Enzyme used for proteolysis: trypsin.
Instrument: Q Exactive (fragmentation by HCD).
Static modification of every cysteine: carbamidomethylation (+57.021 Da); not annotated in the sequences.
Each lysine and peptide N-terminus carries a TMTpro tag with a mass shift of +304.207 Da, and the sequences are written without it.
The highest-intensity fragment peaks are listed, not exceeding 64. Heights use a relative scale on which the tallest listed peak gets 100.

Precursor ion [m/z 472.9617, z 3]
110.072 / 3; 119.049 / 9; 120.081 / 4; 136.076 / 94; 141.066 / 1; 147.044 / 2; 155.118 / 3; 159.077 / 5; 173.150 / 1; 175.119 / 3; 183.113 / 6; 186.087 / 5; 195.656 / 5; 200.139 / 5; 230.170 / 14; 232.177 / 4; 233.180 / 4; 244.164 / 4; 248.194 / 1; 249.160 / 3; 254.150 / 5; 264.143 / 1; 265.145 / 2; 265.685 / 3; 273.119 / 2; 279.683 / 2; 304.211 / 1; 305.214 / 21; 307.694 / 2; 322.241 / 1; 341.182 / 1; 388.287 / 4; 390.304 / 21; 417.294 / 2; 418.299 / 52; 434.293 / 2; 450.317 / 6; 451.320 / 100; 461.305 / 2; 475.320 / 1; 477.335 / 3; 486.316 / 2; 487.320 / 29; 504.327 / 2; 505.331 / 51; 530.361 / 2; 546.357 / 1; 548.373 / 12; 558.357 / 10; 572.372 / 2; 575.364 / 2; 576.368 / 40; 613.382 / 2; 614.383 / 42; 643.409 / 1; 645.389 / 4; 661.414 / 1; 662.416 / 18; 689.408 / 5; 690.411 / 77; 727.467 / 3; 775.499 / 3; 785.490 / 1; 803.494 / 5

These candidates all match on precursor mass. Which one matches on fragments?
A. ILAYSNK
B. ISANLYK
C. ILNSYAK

Selected: B, ISANLYK.

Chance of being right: 95%
Assigned peaks:
imm(Y)	136.076
internal-SA-H2O	141.066
internal-SA	159.077
internal-AN	186.087
internal-SAN	273.119
whole tag	305.214
y2++	307.694
a1	390.304
b1	418.299
y1-NH3	434.293
y1	451.320
a2	477.335
b2-H2O	487.320
b2	505.331
a3	548.373
b3-H2O	558.357
b3	576.368
y2	614.383
a4	662.416
b4	690.411
y3	727.467
a5	775.499
b5-H2O	785.490
b5	803.494